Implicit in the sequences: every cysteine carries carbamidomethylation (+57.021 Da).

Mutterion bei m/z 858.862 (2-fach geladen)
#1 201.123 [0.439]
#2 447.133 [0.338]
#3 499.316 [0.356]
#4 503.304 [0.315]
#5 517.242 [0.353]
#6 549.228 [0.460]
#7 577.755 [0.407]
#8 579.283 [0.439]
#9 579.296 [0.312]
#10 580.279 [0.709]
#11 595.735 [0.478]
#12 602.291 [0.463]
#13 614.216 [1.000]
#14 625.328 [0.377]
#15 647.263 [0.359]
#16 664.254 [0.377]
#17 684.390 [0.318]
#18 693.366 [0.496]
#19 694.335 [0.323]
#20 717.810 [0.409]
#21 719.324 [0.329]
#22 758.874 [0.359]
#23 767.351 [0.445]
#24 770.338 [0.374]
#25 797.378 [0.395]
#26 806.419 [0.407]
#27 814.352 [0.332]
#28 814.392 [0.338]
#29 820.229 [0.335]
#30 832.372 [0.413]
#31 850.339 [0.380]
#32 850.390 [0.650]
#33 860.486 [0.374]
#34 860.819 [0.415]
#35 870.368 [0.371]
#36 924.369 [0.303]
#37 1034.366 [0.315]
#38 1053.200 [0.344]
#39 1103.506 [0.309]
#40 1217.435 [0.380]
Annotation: none
Possible sequences: no confident match
Measured neutral mass: 1715.709 Da

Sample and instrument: The sample is from Homo sapiens. Experimental condition: material: esophagogastric junction tissue. Proteins were subjected to digestion with trypsin. The instrument in this experiment was autoflex.